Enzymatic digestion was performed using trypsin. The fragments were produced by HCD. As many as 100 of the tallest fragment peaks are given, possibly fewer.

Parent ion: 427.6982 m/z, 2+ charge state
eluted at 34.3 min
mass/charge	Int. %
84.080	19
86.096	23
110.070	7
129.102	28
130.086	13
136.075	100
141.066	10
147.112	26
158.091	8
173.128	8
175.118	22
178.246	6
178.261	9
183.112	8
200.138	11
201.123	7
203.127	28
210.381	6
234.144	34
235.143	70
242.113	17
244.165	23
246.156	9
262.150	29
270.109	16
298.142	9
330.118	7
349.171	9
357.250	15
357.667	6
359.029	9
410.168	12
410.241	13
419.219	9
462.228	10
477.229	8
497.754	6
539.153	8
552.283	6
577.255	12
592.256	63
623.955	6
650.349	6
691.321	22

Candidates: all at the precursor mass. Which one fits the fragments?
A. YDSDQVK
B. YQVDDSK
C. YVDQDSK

YVDQDSK, choice C. How many b and y ions does each candidate match? 2 for A, 4 for B and 6 for C.

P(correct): 0.99
What each peak is: Y immonium (136.075), a2 (235.143), y5 (592.256), y2 (234.144), y1-H2O (129.102), y1 (147.112), y6 (691.321), K-NH3 immonium (84.080), y1-NH3 (130.086), y3 (349.171), y4 (477.229)